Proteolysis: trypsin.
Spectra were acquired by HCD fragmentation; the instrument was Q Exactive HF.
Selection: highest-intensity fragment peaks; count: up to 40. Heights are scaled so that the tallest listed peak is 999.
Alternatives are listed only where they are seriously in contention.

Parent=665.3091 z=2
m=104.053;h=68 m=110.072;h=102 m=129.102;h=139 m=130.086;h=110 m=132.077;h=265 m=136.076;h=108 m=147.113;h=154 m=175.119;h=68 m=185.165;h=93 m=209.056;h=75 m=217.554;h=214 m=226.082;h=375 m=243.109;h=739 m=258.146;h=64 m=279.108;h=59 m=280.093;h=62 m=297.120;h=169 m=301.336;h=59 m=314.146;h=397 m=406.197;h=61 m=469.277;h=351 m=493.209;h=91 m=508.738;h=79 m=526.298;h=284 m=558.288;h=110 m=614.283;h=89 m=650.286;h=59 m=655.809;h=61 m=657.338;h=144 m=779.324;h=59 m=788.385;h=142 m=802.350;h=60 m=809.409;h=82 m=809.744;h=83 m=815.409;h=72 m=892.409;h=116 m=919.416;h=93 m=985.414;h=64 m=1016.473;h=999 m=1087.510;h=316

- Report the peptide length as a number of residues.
  Residues: 12.

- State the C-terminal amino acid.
  Lysine [K].

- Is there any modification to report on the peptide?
  No, there is none to report.

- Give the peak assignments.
  y1 at 147.113 | y4 at 469.277 | y5 at 526.298 | y6 at 657.338 | y7 at 788.385 | y8 at 919.416 | y9 at 1016.473 | y9++ at 508.738 | y10 at 1087.510 | b2 at 243.109 | b3 at 314.146 | y1-H2O at 129.102 | y1-NH3 at 130.086 | y2-NH3 at 258.146 | b2-NH3 at 226.082 | b3-NH3 at 297.120 | M immonium at 104.053

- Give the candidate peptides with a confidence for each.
  NQAPMMMGPPQK
Confidence: 0.99
Probably mixed in: NRDVEMGNSVIEENEMK/3 at m/z 665.30, with y5 at 650.286 | y6 at 779.324 | b7 at 802.350 | y7 at 892.409